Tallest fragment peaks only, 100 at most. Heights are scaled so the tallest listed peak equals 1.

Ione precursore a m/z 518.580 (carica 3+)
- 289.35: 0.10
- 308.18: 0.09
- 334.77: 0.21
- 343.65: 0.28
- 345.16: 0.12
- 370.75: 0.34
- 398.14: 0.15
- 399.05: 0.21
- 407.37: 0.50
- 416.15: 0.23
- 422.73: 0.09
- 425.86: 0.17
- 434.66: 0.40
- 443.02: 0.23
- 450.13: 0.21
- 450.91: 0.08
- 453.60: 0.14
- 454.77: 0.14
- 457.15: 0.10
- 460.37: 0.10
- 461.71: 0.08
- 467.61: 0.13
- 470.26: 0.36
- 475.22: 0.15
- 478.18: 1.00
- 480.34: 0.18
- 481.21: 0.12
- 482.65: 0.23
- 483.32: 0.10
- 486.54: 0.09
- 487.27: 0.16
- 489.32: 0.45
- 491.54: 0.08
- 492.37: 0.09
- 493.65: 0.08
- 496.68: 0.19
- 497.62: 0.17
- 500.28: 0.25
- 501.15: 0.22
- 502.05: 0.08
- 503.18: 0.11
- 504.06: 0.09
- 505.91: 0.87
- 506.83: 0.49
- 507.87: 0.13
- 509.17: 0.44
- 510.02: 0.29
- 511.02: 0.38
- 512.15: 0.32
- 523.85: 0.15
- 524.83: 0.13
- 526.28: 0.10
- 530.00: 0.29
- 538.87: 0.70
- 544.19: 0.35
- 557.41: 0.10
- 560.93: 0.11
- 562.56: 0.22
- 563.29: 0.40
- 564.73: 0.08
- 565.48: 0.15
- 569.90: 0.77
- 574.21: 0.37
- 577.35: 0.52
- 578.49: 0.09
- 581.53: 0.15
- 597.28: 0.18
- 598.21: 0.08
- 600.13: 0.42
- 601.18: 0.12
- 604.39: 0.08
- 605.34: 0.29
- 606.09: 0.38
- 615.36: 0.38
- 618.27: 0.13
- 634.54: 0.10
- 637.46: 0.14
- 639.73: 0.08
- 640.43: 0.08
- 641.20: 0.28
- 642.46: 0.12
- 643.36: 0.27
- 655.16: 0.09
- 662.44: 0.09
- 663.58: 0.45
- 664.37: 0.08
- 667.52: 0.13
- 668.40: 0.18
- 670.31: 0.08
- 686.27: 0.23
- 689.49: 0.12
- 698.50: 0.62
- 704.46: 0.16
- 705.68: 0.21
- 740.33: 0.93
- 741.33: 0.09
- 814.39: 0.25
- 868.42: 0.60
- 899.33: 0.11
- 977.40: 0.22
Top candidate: GTDAAQAAQYVAMEK
Confidence: confident, 99%
Mods: none
Chemical formula: C65H104N18O24S
Matched intensity: 46%
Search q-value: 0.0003
Precursor neutral mass: 1552.718 Da
Residues the ladder does not order: G1-T2, D3-A4, M13-E14
Labelled peaks: y3 = 407.37 | y4 = 478.18 | y5 = 577.35 | y6 = 740.33 | y7 = 868.42 | y7^2+ = 434.66 | y8^2+ = 470.26 | y9^2+ = 505.91 | y10^2+ = 569.90 | y11^2+ = 605.34 | y13^2+ = 698.50 | b4 = 345.16 | b5 = 416.15 | b6 = 544.19 | b7 = 615.36 | b7^2+ = 308.18 | b8 = 686.27 | b8^2+ = 343.65 | b9 = 814.39 | b10 = 977.40 | b10^2+ = 489.32 | b11^2+ = 538.87 | b12^2+ = 574.21 | b14^2+ = 704.46 | y5 isotope = 578.49 | y6 isotope = 741.33

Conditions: Organisms in this study: Mus musculus and Rattus norvegicus. Digestion was done with trypsin. Fragment masses are of low resolution, good to about 0.5 m/z.